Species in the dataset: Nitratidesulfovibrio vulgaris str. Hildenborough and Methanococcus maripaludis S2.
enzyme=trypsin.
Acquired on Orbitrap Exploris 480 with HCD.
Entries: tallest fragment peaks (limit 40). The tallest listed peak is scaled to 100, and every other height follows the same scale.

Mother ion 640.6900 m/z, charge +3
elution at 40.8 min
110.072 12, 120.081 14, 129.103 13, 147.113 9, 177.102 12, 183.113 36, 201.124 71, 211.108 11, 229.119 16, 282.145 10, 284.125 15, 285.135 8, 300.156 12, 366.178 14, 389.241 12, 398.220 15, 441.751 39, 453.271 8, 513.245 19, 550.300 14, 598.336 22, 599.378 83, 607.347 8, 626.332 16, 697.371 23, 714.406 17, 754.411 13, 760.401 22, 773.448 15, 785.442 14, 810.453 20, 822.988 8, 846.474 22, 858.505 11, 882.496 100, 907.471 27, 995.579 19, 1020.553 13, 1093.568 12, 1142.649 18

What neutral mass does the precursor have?
1919.048 Da, the result of (m/z minus 1.00728) times 3.

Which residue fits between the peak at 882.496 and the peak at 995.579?
Delta = 113.083; match: leucine or isoleucine (L/I) (residue mass 113.084).

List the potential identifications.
{"EVALDLHFIPADPLLEK": "firm"}

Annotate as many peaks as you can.
110.072	immonium H
120.081	immonium F
129.103	y1-H2O
147.113	y1
201.124	a2
211.108	b2-H2O
229.119	b2
282.145	b3-H2O
284.125	internal-PAD
285.135	internal-HF
300.156	b3
366.178	internal-DLH
389.241	y3
398.220	internal-LHF
441.751	y8++
453.271	internal-PLLE
513.245	internal-DLHF
599.378	y5
607.347	internal-PADPLL
714.406	y6
754.411	y13++
760.401	b7-H2O
785.442	y7
846.474	y15++
882.496	y8
907.471	b8-H2O
995.579	y9
1020.553	b9-H2O
1142.649	y10